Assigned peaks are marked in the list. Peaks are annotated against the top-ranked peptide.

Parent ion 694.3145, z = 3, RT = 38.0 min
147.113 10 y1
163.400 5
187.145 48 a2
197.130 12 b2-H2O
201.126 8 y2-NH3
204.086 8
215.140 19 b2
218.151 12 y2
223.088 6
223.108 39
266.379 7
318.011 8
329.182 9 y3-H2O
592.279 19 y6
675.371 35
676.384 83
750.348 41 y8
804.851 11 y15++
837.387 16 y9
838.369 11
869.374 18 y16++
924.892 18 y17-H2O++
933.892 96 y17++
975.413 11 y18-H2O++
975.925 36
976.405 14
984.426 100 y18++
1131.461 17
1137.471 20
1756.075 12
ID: ITEEQREENDSGTGGMEAK
Estimated confidence: secure
Molecular formula: C81H133N25O37S; Precursor mass error: +9.7 ppm; Cleavages seen: 9 of 18; Protein: Nesprin-2 (Syne2, Q6ZWQ0); Location: 3202-3220; Order taken from the database: Q5-D10, G12-T13, G14-E17

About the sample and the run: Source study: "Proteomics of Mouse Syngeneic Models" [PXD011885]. Taxonomy: Mus musculus. Experimental condition: strain: EL4; tumor type: T cell lymphoma; extract: membrane-enriched fraction. Proteins were cut into peptides with trypsin. Recorded with HCD fragmentation (instrument: Q Exactive).